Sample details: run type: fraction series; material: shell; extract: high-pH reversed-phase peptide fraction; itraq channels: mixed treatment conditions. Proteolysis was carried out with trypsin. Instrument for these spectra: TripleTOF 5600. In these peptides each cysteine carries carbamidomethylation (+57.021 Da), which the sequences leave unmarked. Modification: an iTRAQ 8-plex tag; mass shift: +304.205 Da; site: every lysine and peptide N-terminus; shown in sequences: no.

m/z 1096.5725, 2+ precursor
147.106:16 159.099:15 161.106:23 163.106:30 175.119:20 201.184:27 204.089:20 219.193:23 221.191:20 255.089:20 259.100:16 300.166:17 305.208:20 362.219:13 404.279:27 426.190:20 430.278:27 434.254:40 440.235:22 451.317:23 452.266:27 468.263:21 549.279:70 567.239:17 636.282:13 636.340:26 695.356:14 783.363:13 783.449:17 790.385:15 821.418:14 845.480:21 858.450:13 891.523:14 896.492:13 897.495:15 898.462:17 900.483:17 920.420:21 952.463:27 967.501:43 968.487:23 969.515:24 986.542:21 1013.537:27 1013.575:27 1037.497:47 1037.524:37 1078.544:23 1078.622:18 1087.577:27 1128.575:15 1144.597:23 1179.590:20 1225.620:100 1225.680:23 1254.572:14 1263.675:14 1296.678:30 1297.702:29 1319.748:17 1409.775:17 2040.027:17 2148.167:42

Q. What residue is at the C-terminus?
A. Arginine (R)

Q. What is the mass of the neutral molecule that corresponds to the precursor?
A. 2191.130 Da; that is (m/z − 1.00728) times 2.

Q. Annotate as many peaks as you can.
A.
* 175.119 = y1
* 430.278 = y4
* 1013.575 = y9
* 1128.575 = y10
* 1225.680 = y11
* 1296.678 = y12
* 1409.775 = y13
* 434.254 = b1
* 549.279 = b2
* 783.363 = b4
* 896.492 = b5
* 967.501 = b6
* 1179.590 = b8
* 300.166 = y3-NH3
* 783.449 = y7-NH3
* 897.495 = y8-NH3
* 1087.577 = p-H2O++
* 305.208 = cleaved tag
* 1297.702 = y12 M+1

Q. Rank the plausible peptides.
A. EN[Deamidated]SFLAPDVNLQELAAR (99%)